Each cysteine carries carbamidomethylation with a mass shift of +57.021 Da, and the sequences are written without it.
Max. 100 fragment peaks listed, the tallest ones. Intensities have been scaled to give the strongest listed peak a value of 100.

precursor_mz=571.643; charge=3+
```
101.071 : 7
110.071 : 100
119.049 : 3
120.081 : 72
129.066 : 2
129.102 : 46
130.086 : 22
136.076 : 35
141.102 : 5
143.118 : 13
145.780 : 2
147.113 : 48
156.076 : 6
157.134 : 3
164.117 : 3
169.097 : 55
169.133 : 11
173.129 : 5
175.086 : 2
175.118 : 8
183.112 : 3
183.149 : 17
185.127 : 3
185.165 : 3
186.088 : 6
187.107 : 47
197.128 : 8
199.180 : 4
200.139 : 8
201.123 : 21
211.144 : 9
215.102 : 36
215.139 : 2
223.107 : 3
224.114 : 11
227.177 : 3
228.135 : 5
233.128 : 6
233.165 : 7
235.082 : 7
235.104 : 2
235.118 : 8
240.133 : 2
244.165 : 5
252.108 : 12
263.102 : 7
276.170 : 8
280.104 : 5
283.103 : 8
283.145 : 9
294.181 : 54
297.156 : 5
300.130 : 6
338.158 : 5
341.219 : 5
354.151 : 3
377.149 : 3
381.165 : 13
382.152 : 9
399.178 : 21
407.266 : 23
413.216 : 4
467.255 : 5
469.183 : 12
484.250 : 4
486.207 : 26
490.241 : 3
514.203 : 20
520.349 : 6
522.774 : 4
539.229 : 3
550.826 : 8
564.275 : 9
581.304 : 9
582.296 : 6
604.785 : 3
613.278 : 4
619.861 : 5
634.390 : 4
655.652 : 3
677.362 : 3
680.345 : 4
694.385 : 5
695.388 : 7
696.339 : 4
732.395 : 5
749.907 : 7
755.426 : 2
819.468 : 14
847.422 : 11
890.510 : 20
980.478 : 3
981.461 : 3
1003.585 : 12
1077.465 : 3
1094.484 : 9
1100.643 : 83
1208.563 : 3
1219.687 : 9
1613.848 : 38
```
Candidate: VDFNHPLAGQNILFK, 99%
Elemental formula: C80H121N21O21; Monoisotopic mass: 1711.9046 Da; Matched intensity: 66%; Bonds covered: 11 of 14; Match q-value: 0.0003; Neutral mass: 1711.907 Da
Peaks accounted for: 110.071 (immonium H), 1100.643 (y(10)), 120.081 (immonium F), 294.181 (y(2)), 147.113 (y(1)), 187.107 (a(2)), 129.102 (y(1)-H2O), 1613.848 (y(14)), 215.102 (b(2)), 407.266 (y(3)), 130.086 (y(1)-NH3), 399.178 (internal FNH), 890.510 (y(8)), 514.203 (internal DFNH), 183.149 (internal PL-CO), 819.468 (y(7)), 1003.585 (y(9)), 252.108 (internal NH), 224.114 (internal NH-CO), 581.304 (internal PLAGQN), 211.144 (internal PL), 200.139 (internal NI-CO), 550.826 (y(10)(2+)), 235.118 (internal HP), 276.170 (y(2)-H2O), 749.907 (y(13)(2+)), 263.102 (internal DF), 101.071 (immonium Q), 300.130 (internal GQN), 186.088 (internal GQ), 520.349 (y(4)), 228.135 (internal NI), 341.219 (internal NIL), 199.180 (internal IL-CO), 634.390 (y(5)), 613.278 (b(5)), 413.216 (internal GQNI), 157.134 (internal LA-CO), 185.127 (internal LA), 227.177 (internal IL), 129.066 (internal AG)

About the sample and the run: Cleaved with trypsin. The peptides were measured on Q Exactive. Note that fragments of known charge are reported as if singly charged.